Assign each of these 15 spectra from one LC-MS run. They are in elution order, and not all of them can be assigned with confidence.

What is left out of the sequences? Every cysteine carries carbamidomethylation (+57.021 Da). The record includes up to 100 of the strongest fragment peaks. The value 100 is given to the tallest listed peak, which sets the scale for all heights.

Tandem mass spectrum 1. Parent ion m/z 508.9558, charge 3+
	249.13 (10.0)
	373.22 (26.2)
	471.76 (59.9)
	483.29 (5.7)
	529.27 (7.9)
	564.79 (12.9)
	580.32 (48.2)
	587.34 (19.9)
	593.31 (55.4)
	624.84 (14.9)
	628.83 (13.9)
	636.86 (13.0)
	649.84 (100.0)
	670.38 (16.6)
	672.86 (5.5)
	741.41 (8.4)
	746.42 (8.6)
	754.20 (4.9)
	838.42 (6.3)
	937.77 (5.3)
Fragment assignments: 471.76 y8^2+, 529.27 y9^2+, 564.79 y10^2+, 593.31 y11^2+, 649.84 y12^2+, 670.38 b7, 741.41 y6-NH3
Proposed peptide: LILGADSPAIRENR (strong, 90%)
Mods: none | Residues whose order the peaks leave open: P8-R14

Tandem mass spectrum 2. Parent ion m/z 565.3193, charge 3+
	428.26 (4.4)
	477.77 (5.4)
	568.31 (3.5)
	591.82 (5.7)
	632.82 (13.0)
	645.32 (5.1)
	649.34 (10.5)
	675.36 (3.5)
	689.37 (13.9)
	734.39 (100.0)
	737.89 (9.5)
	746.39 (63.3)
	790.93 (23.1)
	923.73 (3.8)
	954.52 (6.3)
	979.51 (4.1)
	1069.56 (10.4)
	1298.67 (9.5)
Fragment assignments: 954.52 y8, 477.77 y8^2+, 1069.56 y9, 591.82 y10^2+, 649.34 y11^2+, 734.39 y13^2+, 790.93 y14^2+
Proposed peptide: IIGIDIDSKKYETAK (strong, 90%)
Mods: none | Residues whose order the peaks leave open: G3-I4, S8-K15

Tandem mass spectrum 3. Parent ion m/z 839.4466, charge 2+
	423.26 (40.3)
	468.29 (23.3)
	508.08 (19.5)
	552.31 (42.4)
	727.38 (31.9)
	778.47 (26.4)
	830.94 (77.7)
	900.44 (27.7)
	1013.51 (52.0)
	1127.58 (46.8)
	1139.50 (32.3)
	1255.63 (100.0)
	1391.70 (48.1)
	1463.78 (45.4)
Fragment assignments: 423.26 y3, 552.31 y4, 778.47 y6, 1391.70 y11, 1013.51 b9, 1255.63 b11, 830.94 parent-NH3^2+
Proposed peptide: KSANQQNEILEYLK (strong, 90%)
Mods: none | Residues whose order the peaks leave open: K1-A3, N4-E8, Y12-K14

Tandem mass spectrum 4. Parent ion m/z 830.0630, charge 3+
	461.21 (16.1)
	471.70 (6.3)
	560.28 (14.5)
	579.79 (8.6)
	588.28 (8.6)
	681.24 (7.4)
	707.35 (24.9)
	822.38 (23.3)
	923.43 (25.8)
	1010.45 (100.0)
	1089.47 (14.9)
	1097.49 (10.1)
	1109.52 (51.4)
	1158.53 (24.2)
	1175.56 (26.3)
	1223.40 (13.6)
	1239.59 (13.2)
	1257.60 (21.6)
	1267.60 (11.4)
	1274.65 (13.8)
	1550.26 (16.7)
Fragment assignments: none
Proposed peptide: no peptide assigned

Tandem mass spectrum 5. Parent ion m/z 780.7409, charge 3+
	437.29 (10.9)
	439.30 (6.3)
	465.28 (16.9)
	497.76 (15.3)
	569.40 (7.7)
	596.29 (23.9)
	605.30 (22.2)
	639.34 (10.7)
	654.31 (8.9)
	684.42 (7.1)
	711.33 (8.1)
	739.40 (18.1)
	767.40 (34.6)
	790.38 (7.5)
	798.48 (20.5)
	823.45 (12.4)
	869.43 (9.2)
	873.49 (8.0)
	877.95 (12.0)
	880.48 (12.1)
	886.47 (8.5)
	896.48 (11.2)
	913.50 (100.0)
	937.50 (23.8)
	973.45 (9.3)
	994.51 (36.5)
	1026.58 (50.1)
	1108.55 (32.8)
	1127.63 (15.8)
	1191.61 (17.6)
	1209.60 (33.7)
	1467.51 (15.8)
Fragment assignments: none
Proposed peptide: no confident match

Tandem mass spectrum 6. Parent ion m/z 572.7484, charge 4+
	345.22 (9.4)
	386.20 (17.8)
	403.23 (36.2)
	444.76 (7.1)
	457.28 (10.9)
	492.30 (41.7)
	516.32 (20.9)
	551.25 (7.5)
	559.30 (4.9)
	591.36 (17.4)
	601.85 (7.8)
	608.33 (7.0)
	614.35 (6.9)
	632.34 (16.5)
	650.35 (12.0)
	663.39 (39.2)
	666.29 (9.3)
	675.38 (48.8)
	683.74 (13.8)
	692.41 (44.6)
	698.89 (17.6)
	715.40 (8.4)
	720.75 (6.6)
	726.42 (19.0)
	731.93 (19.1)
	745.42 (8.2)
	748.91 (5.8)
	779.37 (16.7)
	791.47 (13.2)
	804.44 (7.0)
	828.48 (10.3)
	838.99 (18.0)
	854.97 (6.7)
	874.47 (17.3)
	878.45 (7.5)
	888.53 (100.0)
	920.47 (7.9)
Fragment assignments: none
Proposed peptide: no confident match
Several fragments fit a peptide of similar m/z: IKDEKTLLFGEKPVTVFGIR, charge 4, m/z 573.34; its peaks: 591.36 y5, 614.35 b5, 692.41 y6, 715.40 b6, 828.48 b7, 888.53 y8

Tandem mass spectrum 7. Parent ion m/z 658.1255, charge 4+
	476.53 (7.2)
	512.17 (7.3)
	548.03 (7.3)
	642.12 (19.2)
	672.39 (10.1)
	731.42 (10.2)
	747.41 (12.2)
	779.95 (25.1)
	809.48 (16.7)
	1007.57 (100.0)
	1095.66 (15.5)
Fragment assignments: 1095.66 y9, 731.42 y12^2+, 779.95 y13^2+, 1007.57 y18^2+
Proposed peptide: GM[+15.9949]VLAKPGSITPHTKFEAIIYVLK (weak, 60%)

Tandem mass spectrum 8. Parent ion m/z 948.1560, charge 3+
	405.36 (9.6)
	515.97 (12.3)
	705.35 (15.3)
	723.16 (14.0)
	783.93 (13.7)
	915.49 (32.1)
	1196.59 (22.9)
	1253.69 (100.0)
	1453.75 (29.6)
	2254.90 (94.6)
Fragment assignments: 705.35 y6, 915.49 y8, 1253.69 y11, 1453.75 y13, 783.93 y14^2+
Proposed peptide: FEDNTVTSTPAIIAEPQIPIESDKAR (weak, 60%)

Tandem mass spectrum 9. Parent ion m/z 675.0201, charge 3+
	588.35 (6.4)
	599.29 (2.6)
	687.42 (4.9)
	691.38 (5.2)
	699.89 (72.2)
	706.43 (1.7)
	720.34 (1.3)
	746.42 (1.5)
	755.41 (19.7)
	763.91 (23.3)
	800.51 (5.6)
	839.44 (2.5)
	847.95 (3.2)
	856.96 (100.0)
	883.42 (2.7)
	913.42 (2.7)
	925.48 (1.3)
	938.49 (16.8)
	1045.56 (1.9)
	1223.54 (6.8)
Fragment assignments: 588.35 y5, 687.42 y6, 800.51 y7, 699.89 y12^2+, 763.91 y13^2+, 856.96 y14^2+, 938.49 y15^2+, 1223.54 b9, 691.38 y12-NH3^2+, 755.41 y13-NH3^2+, 847.95 y14-H2O^2+
Proposed peptide: FYWQPTREDIVNIVSR (strong, 90%)
Mods: none | Residues whose order the peaks leave open: P5-D9, N12-R16

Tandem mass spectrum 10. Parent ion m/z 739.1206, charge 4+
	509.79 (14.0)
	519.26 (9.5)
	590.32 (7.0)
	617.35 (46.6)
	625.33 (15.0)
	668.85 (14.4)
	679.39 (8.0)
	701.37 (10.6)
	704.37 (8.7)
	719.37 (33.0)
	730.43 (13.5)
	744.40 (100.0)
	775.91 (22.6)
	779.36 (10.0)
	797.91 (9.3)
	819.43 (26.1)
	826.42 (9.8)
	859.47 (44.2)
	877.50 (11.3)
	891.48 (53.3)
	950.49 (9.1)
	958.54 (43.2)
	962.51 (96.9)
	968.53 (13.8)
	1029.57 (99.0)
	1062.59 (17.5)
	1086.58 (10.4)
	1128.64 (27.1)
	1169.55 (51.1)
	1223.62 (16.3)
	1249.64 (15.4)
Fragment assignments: 744.40 y6, 891.48 y7, 962.51 y8, 1249.64 y11, 625.33 y11^2+, 668.85 y12^2+, 719.37 y13^2+, 775.91 y14^2+, 819.43 y15^2+, 950.49 y17^2+, 1169.55 b11, 704.37 b7-NH3
Proposed peptide: TKLSFGSFDADFSITSSTVAFPQSEKR (strong, 90%)
Mods: none | Residues whose order the peaks leave open: T1-A10, S17-V19, P22-R27
Probable co-eluting peptide: GSGFVAVEIPFTPR, charge 2, m/z 738.90; its peaks: 730.43 y6, 859.47 y7, 958.54 y8, 1029.57 y9, 1128.64 y10

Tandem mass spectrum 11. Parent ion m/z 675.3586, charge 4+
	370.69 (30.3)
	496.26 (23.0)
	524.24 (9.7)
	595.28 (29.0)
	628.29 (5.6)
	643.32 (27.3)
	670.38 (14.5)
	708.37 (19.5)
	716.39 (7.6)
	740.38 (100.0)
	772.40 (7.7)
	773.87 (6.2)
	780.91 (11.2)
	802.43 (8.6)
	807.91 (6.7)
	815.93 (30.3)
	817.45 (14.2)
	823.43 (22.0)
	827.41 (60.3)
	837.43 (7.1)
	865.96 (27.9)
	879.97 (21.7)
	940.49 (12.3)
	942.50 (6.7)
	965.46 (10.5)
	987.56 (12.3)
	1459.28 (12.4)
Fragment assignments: 496.26 y4, 643.32 y5, 740.38 y6, 370.69 y6^2+, 827.41 y7, 940.49 y8, 670.38 b6, 817.45 b7, 987.56 b9, 823.43 b16^2+, 879.97 b17^2+
Proposed peptide: VLEKEAFGLAAKDESGILSPFSFSR (strong, 90%)
Mods: none | Residues whose order the peaks leave open: V1-A6, G8-L9, A10-G16, S22-R25

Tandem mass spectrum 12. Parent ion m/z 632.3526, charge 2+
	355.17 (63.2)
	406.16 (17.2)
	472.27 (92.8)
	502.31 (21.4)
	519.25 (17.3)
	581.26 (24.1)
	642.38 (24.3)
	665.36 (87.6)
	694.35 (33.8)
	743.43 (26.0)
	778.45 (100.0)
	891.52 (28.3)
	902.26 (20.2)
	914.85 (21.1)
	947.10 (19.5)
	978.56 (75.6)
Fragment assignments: 502.31 y4, 665.36 y5, 778.45 y6, 891.52 y7, 978.56 y8, 355.17 b4-H2O
Proposed peptide: [+42.0106]-AATSLLYNQLK (very strong, 99%)
Mods: acetylation on the N-terminus | Residues whose order the peaks leave open: A1-T3, N8-K11

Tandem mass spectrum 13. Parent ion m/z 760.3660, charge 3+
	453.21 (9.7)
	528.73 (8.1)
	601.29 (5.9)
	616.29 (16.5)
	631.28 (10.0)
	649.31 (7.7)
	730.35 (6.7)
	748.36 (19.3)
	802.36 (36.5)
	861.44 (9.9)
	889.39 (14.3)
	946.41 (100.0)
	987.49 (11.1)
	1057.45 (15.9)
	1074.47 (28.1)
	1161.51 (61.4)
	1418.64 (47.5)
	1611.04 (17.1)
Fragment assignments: 616.29 y4, 802.36 y6, 889.39 y7, 946.41 y8, 1074.47 y9, 1161.51 y10, 1418.64 y13, 649.31 b8, 748.36 b9, 861.44 b10, 1057.45 y9-NH3, 528.73 y9-H2O^2+, 631.28 b8-H2O, 730.35 b9-H2O, 987.49 b12-H2O
Proposed peptide: TAGGFSGAVISGLSQGSGEYFMR (strong, 90%)
Mods: none | Residues whose order the peaks leave open: T1-A8, S11-L13, G18-E19, Y20-R23

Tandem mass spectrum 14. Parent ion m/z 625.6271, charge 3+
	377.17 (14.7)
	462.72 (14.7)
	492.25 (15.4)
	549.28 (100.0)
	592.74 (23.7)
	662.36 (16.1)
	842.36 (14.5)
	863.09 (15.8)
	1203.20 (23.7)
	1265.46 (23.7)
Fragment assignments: 492.25 b4, 549.28 b5
Proposed peptide: RTSFGYDQEARESSGGK (very weak, 30%)

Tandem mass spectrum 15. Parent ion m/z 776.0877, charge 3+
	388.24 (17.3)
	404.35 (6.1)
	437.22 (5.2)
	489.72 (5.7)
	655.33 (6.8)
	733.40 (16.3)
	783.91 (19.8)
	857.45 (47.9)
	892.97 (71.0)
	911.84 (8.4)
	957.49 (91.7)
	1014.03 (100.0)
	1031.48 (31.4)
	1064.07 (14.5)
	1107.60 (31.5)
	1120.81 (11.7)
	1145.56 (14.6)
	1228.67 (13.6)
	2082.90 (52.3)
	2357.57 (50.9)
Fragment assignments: 388.24 y3, 733.40 y13^2+, 783.91 y14^2+, 857.45 y15^2+, 892.97 y16^2+, 957.49 y17^2+, 1014.03 y18^2+, 1228.67 y11-NH3
Proposed peptide: ISVLEAFTGYTVNLTTLDGRR (strong, 90%)
Mods: none | Residues whose order the peaks leave open: I1-V3, G9-D18, G19-R21

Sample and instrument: Origin (species): Arabidopsis thaliana. Experimental condition: material: rosette leaf, StrepTactin affinity eluate. Enzymatic digestion was performed using trypsin. Acquisition instrument: Q Exactive.